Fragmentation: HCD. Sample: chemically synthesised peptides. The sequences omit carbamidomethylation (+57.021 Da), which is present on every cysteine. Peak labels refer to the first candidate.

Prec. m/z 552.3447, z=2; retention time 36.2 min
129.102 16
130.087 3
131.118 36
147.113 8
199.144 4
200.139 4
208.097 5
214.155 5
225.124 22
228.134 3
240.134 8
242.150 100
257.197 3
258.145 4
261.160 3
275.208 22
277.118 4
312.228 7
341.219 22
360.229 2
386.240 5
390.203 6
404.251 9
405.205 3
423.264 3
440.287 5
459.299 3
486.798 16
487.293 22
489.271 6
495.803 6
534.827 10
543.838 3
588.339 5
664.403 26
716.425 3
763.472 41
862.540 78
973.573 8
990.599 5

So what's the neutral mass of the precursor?
1102.675 Da, which is the difference m/z − 1.00728 multiplied by 2.

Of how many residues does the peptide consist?
9 residues.

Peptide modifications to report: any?
None.

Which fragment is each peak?
147.113 [y1 +K] | 275.208 [y2 +K] | 404.251 [y3 +E] | 664.403 [y5 +LF] | 763.472 [y6 +V] | 862.540 [y7 +V] | 990.599 [y8 +Q] | 495.803 [y8 2+] | 242.150 [b2 +LQ] | 341.219 [b3 +V] | 440.287 [b4 +V] | 129.102 [y1-H2O] | 130.087 [y1-NH3] | 257.197 [y2-H2O] | 386.240 [y3-H2O] | 973.573 [y8-NH3] | 486.798 [y8-H2O 2+] | 487.293 [y8-NH3 2+] | 225.124 [b2-NH3] | 423.264 [b4-NH3] | 214.155 [a2] | 199.144 [internal-VV] | 200.139 [internal-QV-CO] | 228.134 [internal-QV] | 240.134 [internal-EK-H2O] | 258.145 [internal-EK] | 261.160 [internal-LF] | 277.118 [internal-FE] | 312.228 [internal-VVL] | 360.229 [internal-VLF] | 390.203 [internal-LFE] | 459.299 [internal-VVLF] | 489.271 [internal-VLFE]

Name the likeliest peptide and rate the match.
LQVVLFEKK
Probability: 99%

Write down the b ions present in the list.
b2, b3 and b4.